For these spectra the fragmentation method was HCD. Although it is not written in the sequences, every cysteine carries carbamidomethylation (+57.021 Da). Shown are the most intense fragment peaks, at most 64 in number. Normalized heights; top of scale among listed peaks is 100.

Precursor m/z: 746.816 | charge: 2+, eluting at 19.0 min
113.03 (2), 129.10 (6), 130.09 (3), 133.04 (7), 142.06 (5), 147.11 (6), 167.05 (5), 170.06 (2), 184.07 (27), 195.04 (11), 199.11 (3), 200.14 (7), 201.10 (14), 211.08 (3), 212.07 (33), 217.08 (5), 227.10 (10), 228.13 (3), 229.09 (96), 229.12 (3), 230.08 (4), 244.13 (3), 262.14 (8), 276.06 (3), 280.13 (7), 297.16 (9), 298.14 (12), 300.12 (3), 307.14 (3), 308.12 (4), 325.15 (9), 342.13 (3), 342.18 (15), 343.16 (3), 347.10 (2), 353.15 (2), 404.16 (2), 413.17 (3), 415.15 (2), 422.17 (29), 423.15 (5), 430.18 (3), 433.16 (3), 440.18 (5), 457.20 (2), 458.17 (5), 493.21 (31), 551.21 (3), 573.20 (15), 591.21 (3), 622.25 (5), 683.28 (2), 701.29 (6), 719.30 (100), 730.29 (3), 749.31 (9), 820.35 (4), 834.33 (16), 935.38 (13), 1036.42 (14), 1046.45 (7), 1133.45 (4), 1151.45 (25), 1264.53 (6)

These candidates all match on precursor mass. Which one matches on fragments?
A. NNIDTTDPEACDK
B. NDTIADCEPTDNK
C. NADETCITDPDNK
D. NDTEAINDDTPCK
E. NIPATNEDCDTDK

NNIDTTDPEACDK, listed as A. A count of matched b and y ions gives 14 for A, 2 for B, 1 for C, 3 for D and 3 for E.

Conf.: confident, 99%
Fragment matches:
719.30 y6
229.09 b2
212.07 b2-NH3
493.21 y4
422.17 y3
1151.45 y10
834.33 y7
342.18 b3
573.20 internal PEACD
1036.42 y9
201.10 a2
935.38 y8
298.14 internal PEA
227.10 internal PE
325.15 b3-NH3
262.14 y2
280.13 internal PEA-H2O
200.14 internal NI-CO
133.04 immonium C(cam)
147.11 y1
701.29 y6-H2O
1264.53 y11
129.10 y1-H2O
622.25 y5
458.17 internal PEAC
440.18 b4-NH3
217.08 internal DT
1133.45 y10-H2O
342.13 internal DPE
130.09 y1-NH3
413.17 internal DPEA
211.08 b2-H2O
229.12 internal ID
433.16 internal DTTD
199.11 internal PE-CO
228.13 internal NI
276.06 internal CD
244.13 y2-H2O
343.16 internal NID
457.20 b4
404.16 y3-H2O
347.10 internal ACD